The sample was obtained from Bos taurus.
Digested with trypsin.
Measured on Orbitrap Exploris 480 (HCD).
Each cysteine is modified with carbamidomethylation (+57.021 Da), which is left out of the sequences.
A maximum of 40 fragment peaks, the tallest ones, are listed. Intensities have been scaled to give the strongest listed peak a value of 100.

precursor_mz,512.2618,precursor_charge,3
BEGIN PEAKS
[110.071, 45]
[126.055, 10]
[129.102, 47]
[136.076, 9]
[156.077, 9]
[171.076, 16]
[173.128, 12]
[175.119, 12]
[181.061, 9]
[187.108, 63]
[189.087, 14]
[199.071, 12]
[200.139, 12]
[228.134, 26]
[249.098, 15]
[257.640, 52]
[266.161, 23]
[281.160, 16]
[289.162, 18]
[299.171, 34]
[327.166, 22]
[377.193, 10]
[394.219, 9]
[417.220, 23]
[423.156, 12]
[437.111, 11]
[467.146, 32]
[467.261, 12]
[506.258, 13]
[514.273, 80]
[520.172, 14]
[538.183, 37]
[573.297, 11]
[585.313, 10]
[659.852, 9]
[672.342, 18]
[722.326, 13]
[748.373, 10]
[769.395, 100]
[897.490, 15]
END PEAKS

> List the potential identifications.
ESGVQHKPSAPQGGR (99%)

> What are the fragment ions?
y1: 175.119
y3: 289.162
y4: 417.220
y5: 514.273
y5++: 257.640
y6: 585.313
y7: 672.342
y8: 769.395
y9: 897.490
y13++: 659.852
y11-NH3++: 573.297
b2-H2O: 199.071
b7-H2O: 748.373
a2: 189.087
precursor-H2O+++: 506.258
int VQ-CO: 200.139
int VQ: 228.134
int HK: 266.161
int QHK: 394.219
immonium H: 110.071